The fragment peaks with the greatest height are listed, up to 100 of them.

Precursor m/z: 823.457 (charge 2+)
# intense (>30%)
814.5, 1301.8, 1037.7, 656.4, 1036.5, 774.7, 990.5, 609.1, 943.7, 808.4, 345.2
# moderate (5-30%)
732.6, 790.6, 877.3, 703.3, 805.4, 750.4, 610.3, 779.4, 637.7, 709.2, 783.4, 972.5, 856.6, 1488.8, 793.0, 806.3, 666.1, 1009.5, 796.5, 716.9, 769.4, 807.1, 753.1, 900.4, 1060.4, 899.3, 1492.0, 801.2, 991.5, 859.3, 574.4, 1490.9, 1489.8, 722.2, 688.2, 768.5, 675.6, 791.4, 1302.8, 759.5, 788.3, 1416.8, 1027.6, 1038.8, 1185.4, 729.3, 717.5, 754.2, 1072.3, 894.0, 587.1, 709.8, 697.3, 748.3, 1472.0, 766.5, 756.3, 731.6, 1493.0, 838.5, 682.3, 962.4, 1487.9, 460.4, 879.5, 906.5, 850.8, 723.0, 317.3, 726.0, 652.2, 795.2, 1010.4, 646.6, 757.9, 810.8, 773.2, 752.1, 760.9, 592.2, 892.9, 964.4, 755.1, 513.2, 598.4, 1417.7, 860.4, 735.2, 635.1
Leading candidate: [+229.1629]-SGSLESSIPVDVAR
Match confidence: 99%
Other candidates: nothing close
Formula: C67[13C]4H121N18[15N]O25; Monoisotopic mass: 1644.8886 Da; Explained intensity: 31%; Cleavages seen: 8 of 13; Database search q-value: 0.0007; Cleavage: one end was not made by the enzyme
What each peak is: {"precursor-H2O++": 814.5, "b11+": 1301.8, "y6+": 656.4, "b8+": 990.5, "y9+": 943.7, "y3+": 345.2, "b6+": 790.6, "b7+": 877.3, "b5+": 703.3, "b8-H2O+": 972.5, "y8+": 856.6, "y7+": 769.4, "b8+ isotope": 991.5, "b4+": 574.4, "b6+ isotope": 791.4, "b11+ isotope": 1302.8, "y4+": 460.4, "b1+": 317.3}

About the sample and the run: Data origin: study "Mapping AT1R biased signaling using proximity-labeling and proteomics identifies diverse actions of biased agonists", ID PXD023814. The analysed material came from Homo sapiens. The sample: material: cells (streptavidin-enriched proximity-labeled proteins); genotype: doxycycline-inducible AT1R-APEX overexpression; extract: biotin-streptavidin enrichment; method: TMT multiplexed labeling, Orbitrap. Enzyme used for proteolysis: trypsin. Fragmentation technique: CID. Expect fragment mass errors of up to 0.5 m/z.